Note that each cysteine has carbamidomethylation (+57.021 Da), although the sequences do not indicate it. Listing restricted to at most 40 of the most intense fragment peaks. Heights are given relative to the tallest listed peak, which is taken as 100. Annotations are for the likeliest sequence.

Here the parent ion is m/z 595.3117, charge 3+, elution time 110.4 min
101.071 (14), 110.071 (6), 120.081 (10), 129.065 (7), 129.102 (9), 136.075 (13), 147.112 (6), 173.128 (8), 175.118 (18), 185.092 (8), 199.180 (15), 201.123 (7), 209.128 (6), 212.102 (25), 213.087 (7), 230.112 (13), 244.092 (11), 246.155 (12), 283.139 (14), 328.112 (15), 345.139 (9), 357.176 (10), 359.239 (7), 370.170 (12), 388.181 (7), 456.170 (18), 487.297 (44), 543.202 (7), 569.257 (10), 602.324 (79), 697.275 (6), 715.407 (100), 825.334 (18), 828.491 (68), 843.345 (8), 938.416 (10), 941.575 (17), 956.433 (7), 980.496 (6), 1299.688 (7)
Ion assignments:
ion	m/z
y1 +R	175.118
y2 +A	246.155
y3 +L	359.239
y4 +Q	487.297
y5 +D	602.324
y6 +I	715.407
y7 +L	828.491
y8 +L	941.575
y11 +DDQ	1299.688
b2 +GA	129.065
b3 +T	230.112
b5 +AS	388.181
b9	843.345
b10 +L	956.433
b3-H2O	212.102
b4-H2O	283.139
b5-H2O	370.170
b8-H2O	697.275
b9-H2O	825.334
b10-H2O	938.416
a2	101.071
SP internal	185.092
PD internal	213.087
DQ internal	244.092
PDD internal	328.112
DQL internal	357.176
PDDQ internal	456.170
PDDQL internal	569.257
Peptide: GATASPDDQLLIDQLAR
Conf.: 99%
Calculated mass: 1782.9112 Da
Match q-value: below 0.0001

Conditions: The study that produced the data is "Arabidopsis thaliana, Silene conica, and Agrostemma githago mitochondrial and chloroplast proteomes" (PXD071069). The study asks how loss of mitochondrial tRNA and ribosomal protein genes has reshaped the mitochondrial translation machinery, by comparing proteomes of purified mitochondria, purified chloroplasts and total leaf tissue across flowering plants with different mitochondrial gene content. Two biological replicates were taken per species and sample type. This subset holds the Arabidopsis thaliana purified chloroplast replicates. Recorded for this sample: organism: Arabidopsis thaliana; strain: Col-0; material: purified chloroplasts from rosette leaves; time: about 9 weeks after sowing; medium: potting mix, short day (10 h light); extract: PreOmics iST lysis, S-trap tryptic digest. The proteins were cleaved with trypsin. The mass spectrometer used was Q Exactive HF, with HCD as the fragmentation method.